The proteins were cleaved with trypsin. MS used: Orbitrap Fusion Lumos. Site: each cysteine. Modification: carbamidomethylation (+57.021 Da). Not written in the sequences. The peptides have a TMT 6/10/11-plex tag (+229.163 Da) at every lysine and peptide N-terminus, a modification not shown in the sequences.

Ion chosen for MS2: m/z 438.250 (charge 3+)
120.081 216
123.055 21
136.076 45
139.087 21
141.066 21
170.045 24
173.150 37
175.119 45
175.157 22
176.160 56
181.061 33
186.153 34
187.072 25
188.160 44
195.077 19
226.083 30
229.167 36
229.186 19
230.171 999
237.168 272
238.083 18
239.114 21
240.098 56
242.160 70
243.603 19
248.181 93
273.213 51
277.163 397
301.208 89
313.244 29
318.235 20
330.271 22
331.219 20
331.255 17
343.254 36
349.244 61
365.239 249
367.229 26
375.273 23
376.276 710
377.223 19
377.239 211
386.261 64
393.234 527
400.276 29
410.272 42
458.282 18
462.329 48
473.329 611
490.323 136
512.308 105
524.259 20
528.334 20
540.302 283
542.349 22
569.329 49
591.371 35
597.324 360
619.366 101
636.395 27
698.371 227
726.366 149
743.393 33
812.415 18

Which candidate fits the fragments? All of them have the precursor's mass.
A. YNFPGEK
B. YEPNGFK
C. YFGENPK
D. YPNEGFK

C - YFGENPK.

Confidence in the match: 0.98
Assignments:
m/z 120.081: imm F
m/z 136.076: imm Y
m/z 187.072: GE internal
m/z 230.171: intact tag
m/z 237.168: y2²⁺
m/z 365.239: a1
m/z 376.276: y1
m/z 393.234: b1
m/z 473.329: y2
m/z 512.308: a2
m/z 540.302: b2
m/z 569.329: a3
m/z 597.324: b3
m/z 698.371: a4
m/z 726.366: b4